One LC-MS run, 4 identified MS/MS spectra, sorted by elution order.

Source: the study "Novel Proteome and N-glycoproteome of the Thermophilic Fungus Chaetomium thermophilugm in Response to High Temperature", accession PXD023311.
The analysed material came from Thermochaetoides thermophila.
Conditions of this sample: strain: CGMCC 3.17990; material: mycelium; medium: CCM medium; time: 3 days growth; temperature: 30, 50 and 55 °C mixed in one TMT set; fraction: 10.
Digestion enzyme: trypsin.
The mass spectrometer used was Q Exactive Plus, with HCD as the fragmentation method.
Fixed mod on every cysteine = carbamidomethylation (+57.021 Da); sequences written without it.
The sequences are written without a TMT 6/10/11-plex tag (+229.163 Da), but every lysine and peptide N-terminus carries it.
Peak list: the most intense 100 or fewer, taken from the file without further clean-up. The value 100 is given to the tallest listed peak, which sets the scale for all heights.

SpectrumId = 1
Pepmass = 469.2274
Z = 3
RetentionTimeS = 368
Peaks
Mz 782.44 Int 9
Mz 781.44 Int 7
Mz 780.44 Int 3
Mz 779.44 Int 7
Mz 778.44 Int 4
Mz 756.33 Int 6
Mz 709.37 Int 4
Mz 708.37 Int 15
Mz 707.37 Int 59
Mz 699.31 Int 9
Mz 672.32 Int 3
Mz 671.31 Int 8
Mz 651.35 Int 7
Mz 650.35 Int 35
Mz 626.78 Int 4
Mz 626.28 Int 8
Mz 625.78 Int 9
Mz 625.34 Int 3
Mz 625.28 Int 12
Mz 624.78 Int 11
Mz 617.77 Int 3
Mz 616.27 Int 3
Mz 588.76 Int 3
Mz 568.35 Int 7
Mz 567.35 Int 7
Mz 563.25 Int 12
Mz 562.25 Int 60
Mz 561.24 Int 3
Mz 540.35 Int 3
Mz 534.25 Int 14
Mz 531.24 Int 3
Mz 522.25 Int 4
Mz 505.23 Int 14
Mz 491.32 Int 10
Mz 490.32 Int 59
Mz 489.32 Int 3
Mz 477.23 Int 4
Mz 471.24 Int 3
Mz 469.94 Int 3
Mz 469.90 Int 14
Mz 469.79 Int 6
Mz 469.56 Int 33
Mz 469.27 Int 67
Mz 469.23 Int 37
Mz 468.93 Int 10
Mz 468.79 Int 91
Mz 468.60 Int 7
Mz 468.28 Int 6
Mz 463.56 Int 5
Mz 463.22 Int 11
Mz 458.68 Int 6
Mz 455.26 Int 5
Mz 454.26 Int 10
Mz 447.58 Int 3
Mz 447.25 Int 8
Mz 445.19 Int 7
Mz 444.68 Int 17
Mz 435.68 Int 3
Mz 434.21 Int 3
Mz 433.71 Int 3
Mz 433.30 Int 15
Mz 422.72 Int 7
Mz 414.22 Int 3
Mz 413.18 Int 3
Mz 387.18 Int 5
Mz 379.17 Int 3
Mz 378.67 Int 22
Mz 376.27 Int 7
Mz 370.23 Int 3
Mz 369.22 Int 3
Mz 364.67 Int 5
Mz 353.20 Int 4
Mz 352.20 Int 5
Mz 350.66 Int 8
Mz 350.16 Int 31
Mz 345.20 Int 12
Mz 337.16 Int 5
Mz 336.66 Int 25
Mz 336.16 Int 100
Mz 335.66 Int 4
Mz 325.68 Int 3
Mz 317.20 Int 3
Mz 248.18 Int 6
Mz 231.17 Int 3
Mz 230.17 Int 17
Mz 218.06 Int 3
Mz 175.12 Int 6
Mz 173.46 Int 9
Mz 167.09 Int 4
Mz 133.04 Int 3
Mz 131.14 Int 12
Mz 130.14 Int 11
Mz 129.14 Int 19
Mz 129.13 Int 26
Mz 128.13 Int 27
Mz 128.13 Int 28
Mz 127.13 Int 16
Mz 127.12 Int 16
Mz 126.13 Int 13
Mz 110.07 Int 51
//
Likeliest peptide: DCGHGCGGK
Posterior probability: 0.99
Chemical formula: C50[13C]8H94N16[15N]2O18S2
Calculated monoisotopic mass: 1404.6644 Da
Error: -2.9 ppm
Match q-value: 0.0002
Source protein: Uncharacterized protein (CTHT_0060540, G0SF23)
Position in protein: 574-582
Precursor neutral mass: 1404.660 Da
Peak labels: immonium H = 110.07 | reporter ion = 126.13 | reporter ion = 127.12 | reporter ion = 127.13 | reporter ion = 128.13 | reporter ion = 128.13 | reporter ion = 129.13 | reporter ion = 129.14 | reporter ion = 130.14 | reporter ion = 131.14 | immonium C(cam) = 133.04 | int CG = 218.06 | intact tag = 230.17 | intact tag iso1 = 231.17 | a1 = 317.20 | y4^2 = 325.68 | b1 = 345.20 | b4^2 = 350.16 | b4^2 iso1 = 350.66 | y1 = 376.27 | b5^2 = 378.67 | b5^2 iso1 = 379.17 | y6^2 = 422.72 | y2 = 433.30 | b6^2 = 458.68 | p-H2O^3 = 463.22 | p-H2O^3 iso1 = 463.56 | p^3 = 469.23 | p^3 iso1 = 469.56 | p^3 iso2 = 469.90 | a2 = 477.23 | y3 = 490.32 | y3 iso1 = 491.32 | b2 = 505.23 | y8^2 = 531.24 | a3 = 534.25 | b3 = 562.25 | b3 iso1 = 563.25 | y4 = 650.35 | y4 iso1 = 651.35 | a4 = 671.31 | a4 iso1 = 672.32 | b4 = 699.31 | y5 = 707.37 | y5 iso1 = 708.37 | y5 iso2 = 709.37 | b5 = 756.33

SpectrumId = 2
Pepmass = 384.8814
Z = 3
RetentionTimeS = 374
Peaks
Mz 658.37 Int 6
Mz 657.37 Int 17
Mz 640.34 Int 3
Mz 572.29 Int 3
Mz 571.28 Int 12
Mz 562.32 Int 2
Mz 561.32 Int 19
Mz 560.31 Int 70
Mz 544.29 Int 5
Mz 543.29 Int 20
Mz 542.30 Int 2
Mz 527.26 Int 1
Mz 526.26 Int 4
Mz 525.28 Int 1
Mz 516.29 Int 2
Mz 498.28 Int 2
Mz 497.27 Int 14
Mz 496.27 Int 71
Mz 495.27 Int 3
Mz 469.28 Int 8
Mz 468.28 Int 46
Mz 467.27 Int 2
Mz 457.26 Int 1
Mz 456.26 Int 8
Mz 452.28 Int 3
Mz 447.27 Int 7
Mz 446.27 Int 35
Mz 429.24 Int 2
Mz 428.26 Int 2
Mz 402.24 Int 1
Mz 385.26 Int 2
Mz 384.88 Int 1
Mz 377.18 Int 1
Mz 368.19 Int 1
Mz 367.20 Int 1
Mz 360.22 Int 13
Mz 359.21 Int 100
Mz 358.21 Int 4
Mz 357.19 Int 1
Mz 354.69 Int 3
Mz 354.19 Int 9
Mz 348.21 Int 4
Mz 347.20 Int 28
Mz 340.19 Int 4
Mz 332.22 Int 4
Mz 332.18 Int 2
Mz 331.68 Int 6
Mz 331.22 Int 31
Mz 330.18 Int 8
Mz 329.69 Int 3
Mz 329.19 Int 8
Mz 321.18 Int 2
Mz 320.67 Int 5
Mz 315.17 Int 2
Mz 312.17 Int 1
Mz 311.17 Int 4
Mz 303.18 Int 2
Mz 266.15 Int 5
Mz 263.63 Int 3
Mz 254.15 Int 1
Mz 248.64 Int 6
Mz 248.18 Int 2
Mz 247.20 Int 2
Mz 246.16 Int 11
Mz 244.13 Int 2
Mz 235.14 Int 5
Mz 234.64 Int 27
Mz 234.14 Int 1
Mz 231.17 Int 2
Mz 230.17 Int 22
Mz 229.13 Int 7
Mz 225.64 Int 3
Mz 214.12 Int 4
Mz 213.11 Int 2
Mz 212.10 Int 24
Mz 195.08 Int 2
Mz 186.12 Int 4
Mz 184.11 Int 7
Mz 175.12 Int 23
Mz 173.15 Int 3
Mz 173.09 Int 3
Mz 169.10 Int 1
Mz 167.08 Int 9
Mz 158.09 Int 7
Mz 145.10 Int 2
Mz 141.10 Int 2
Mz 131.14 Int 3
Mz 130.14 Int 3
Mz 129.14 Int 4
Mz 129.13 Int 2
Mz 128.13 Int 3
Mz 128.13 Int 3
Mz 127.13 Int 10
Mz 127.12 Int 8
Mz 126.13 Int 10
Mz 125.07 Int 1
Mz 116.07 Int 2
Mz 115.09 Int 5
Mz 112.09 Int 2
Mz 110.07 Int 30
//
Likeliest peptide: EHPNVTAR
Posterior probability: 0.99
Chemical formula: C46[13C]4H82N15[15N]O15
Calculated monoisotopic mass: 1151.6250 Da
Error: -2.3 ppm
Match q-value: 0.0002
Source protein: ATP-dependent RNA helicase DBP2 (DBP2, G0SFM2)
Position in protein: 96-103
Precursor neutral mass: 1151.622 Da
Peak labels: immonium H = 110.07 | immonium R-NH3 = 112.09 | reporter ion = 126.13 | reporter ion = 127.12 | reporter ion = 127.13 | reporter ion = 128.13 | reporter ion = 128.13 | reporter ion = 129.13 | reporter ion = 129.14 | reporter ion = 130.14 | reporter ion = 131.14 | int TA-CO = 145.10 | y1-NH3 = 158.09 | int TA = 173.09 | y1 = 175.12 | int PN-CO = 184.11 | int NV-CO = 186.12 | int PN = 212.10 | int PN iso1 = 213.11 | int NV = 214.12 | y2-NH3 = 229.13 | intact tag = 230.17 | intact tag iso1 = 231.17 | y2 = 246.16 | b2^2 = 248.64 | int PNV = 311.17 | int NVT = 315.17 | y6-NH3^2 = 320.67 | y6-NH3^2 iso1 = 321.18 | y6^2 = 329.19 | y6^2 iso1 = 329.69 | y3-NH3 = 330.18 | a1 = 331.22 | a1 iso1 = 332.22 | y3 = 347.20 | y3 iso1 = 348.21 | b4^2 = 354.19 | b4^2 iso1 = 354.69 | b1 = 359.21 | b1 iso1 = 360.22 | p^3 = 384.88 | y4-H2O = 428.26 | y4-NH3 = 429.24 | y4 = 446.27 | y4 iso1 = 447.27 | a2 = 468.28 | a2 iso1 = 469.28 | b2 = 496.27 | b2 iso1 = 497.27 | b2 iso2 = 498.28 | y5-H2O = 542.30 | y5-NH3 = 543.29 | y5-NH3 iso1 = 544.29 | y5 = 560.31 | y5 iso1 = 561.32 | y5 iso2 = 562.32 | y6-NH3 = 640.34 | y6 = 657.37 | y6 iso1 = 658.37

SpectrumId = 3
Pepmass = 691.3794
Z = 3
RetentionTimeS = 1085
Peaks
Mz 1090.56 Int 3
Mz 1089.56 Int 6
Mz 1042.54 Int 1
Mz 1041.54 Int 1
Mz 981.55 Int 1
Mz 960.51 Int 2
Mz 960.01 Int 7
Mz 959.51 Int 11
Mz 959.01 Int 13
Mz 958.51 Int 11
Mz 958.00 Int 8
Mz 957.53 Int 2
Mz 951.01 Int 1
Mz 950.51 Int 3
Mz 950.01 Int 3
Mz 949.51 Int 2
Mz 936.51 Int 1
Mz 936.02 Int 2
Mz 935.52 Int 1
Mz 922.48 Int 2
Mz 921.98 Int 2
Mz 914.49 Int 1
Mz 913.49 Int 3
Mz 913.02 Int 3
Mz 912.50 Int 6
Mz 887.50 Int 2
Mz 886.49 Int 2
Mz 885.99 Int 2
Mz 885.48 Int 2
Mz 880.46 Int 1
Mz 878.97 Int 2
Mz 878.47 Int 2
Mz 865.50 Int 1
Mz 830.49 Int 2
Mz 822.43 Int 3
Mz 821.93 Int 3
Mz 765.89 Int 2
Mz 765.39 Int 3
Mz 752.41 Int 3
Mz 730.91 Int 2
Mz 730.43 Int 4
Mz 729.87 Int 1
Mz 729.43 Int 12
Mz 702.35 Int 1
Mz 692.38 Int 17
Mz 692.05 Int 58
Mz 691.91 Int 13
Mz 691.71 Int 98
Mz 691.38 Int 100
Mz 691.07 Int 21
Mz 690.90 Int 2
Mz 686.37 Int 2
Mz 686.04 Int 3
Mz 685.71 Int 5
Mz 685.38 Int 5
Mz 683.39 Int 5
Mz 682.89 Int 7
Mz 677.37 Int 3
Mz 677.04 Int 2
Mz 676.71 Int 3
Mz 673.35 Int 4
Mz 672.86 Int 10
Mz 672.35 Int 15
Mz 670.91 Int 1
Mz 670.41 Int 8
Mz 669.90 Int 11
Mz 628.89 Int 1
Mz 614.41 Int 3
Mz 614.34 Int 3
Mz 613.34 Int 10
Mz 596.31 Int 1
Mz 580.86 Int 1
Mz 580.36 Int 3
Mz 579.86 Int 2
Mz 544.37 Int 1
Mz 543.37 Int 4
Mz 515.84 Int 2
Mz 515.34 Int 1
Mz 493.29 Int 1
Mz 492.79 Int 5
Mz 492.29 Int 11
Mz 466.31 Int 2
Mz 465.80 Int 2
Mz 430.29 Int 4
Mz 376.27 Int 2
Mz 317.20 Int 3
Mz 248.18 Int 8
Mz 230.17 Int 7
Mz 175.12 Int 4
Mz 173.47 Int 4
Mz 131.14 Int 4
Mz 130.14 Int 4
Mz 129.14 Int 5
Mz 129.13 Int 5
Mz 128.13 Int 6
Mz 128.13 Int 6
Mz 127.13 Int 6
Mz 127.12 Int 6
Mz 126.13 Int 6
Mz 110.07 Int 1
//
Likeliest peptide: SILADTGSDTLRPVNQR
Posterior probability: 0.99
Chemical formula: C84[13C]4H151N26[15N]O30
Calculated monoisotopic mass: 2071.1225 Da
Error: -2.9 ppm
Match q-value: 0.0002
Source protein: Phospholipid-binding protein (CTHT_0012400, G0S155)
Position in protein: 317-333
Precursor neutral mass: 2071.116 Da
Peak labels: reporter ion = 126.13 | reporter ion = 127.12 | reporter ion = 127.13 | reporter ion = 128.13 | reporter ion = 128.13 | reporter ion = 129.13 | reporter ion = 129.14 | reporter ion = 130.14 | reporter ion = 131.14 | y1 = 175.12 | intact tag = 230.17 | b1 = 317.20 | b2 = 430.29 | y8^2 = 492.29 | y8^2 iso1 = 492.79 | y8^2 iso2 = 493.29 | b3 = 543.37 | b3 iso1 = 544.37 | y5-NH3 = 596.31 | y5 = 613.34 | y5 iso1 = 614.34 | b4 = 614.41 | y12^2 = 672.35 | y12^2 iso1 = 672.86 | y12^2 iso2 = 673.35 | p-H2O^3 = 685.38 | p-H2O^3 iso1 = 685.71 | p-H2O^3 iso2 = 686.04 | p-H2O^3 iso3 = 686.37 | p^3 = 691.38 | p^3 iso1 = 691.71 | p^3 iso2 = 692.05 | p^3 iso3 = 692.38 | b5 = 729.43 | y13^2 = 729.87 | b5 iso1 = 730.43 | y6-NH3 = 752.41 | y14^2 = 765.39 | y14^2 iso1 = 765.89 | y15^2 = 821.93 | y15^2 iso1 = 822.43 | b6 = 830.49 | y7-NH3 = 865.50 | y16^2 = 878.47 | y16^2 iso1 = 878.97 | b15^2 = 885.48 | b15^2 iso1 = 885.99 | b15^2 iso2 = 886.49 | b7 = 887.50 | b16^2 = 949.51 | b16^2 iso1 = 950.01 | b16^2 iso2 = 950.51 | b16^2 iso3 = 951.01 | b9 = 1089.56 | b9 iso1 = 1090.56

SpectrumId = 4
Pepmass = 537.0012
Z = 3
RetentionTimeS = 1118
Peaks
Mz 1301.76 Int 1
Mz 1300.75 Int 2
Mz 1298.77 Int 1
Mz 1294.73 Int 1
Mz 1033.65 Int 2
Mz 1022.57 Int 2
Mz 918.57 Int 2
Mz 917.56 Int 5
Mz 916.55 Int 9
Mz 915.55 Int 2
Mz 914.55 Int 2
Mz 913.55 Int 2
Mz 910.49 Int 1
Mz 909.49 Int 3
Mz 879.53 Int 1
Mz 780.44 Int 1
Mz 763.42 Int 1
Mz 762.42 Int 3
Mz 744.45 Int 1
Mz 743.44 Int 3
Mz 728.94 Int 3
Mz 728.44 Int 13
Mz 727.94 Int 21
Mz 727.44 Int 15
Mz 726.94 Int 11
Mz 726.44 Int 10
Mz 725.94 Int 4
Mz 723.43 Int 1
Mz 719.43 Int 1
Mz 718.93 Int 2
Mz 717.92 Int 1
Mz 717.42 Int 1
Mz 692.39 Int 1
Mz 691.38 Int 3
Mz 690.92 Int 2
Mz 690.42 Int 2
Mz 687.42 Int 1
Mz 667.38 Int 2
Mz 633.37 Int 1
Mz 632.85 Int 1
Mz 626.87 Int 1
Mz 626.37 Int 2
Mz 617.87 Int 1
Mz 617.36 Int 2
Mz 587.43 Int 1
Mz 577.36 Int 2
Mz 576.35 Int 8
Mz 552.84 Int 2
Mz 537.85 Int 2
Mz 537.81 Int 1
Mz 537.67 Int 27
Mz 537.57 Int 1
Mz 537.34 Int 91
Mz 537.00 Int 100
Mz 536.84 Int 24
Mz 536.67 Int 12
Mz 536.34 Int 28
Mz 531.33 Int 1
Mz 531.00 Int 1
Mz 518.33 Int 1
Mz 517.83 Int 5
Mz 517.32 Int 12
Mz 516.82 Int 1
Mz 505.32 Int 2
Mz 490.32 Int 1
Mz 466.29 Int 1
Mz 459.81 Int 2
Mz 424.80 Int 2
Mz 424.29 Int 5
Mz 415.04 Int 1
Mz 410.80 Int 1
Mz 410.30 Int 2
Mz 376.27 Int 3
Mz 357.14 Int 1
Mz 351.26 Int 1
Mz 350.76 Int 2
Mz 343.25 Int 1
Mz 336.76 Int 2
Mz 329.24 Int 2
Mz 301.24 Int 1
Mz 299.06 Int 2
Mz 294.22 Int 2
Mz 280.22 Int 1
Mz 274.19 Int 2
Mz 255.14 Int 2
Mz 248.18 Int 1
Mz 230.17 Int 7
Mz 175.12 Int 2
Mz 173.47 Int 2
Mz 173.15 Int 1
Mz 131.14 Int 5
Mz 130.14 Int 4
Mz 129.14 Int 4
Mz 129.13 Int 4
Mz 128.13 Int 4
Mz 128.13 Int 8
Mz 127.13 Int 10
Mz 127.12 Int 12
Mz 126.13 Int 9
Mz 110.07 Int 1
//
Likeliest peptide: KLFADAEK
Posterior probability: 0.99
Chemical formula: C66[13C]12H128N13[15N]3O19
Calculated monoisotopic mass: 1607.9855 Da
Error: -2.3 ppm
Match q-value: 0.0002
Source protein: Vesicular-fusion protein SEC18 (CTHT_0006660, G0RYH0)
Position in protein: 430-437
Precursor neutral mass: 1607.982 Da
Peak labels: reporter ion = 126.13 | reporter ion = 127.12 | reporter ion = 127.13 | reporter ion = 128.13 | reporter ion = 128.13 | reporter ion = 129.13 | reporter ion = 129.14 | reporter ion = 130.14 | reporter ion = 131.14 | intact tag = 230.17 | b1^2 = 294.22 | b2^2 = 350.76 | b2^2 iso1 = 351.26 | y1 = 376.27 | b3^2 = 424.29 | b3^2 iso1 = 424.80 | b4^2 = 459.81 | y2 = 505.32 | b5^2 = 517.32 | b5^2 iso1 = 517.83 | b5^2 iso2 = 518.33 | p-H2O^3 = 531.00 | p-H2O^3 iso1 = 531.33 | p^3 = 537.00 | p^3 iso1 = 537.34 | p^3 iso2 = 537.67 | b6^2 = 552.84 | y3 = 576.35 | y3 iso1 = 577.36 | b1 = 587.43 | b7^2 = 617.36 | b7^2 iso1 = 617.87 | y4 = 691.38 | y4 iso1 = 692.39 | y5 = 762.42 | y5 iso1 = 763.42 | y6 = 909.49 | y6 iso1 = 910.49 | y7 = 1022.57 | b5 = 1033.65